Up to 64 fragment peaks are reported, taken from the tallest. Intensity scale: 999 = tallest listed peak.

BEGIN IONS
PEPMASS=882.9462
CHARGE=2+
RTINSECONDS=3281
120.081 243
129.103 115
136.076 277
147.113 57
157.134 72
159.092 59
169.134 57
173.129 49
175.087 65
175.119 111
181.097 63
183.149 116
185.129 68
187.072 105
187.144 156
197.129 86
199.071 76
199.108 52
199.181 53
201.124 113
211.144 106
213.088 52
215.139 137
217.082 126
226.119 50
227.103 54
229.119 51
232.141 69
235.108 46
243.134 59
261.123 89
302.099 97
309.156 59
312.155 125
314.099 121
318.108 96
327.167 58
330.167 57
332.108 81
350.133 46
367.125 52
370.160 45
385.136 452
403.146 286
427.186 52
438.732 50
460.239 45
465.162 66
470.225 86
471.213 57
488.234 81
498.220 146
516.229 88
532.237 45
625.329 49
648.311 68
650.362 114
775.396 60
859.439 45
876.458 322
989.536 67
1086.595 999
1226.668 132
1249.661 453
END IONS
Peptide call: ADDTIYPLPETLNFR - 99%
PTMs: none
Chemical formula: C80H121N19O26
Error: +2.7 ppm
Intensity explained: 72%
Bonds covered: 9 of 14
Source protein: Quinone oxidoreductase (Cryz, P47199)
Protein positions: 110-124
Species: Mus musculus
Peak identities: 1086.595 = y9+, 1249.661 = y10+, 385.136 = b4-H2O+, 876.458 = y7+, 403.146 = b4+, 136.076 = imm(Y), 120.081 = imm(F), 187.144 = TI-CO internal, 498.220 = b5-H2O+, 215.139 = TI internal, 217.082 = DT internal, 312.155 = DTI-H2O internal, 314.099 = DDT-H2O internal, 183.149 = PL-CO internal, 650.362 = y5+, 175.119 = y1+, 211.144 = PL internal, 187.072 = b2+, 302.099 = b3+, 261.123 = YP internal, 516.229 = b5+, 197.129 = TI-H2O internal, 332.108 = DDT internal, 488.234 = a5+, 199.071 = DT-H2O internal, 989.536 = y8+, 330.167 = DTI internal, 227.103 = PE internal, 199.108 = PE-CO internal, 438.732 = y7++, 625.329 = y10++, 859.439 = y7-NH3+

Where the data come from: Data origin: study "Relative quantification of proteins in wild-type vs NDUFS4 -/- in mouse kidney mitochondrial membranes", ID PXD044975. Sample organism: Mus musculus. The sample: material: kidney mitochondrial membranes; genotype: Ndufs4 knockout (-/-); health: Leigh syndrome model; time: age 4-5 weeks. The peptides result from digestion with trypsin. Precursors were fragmented using HCD; instrument: Q Exactive HF.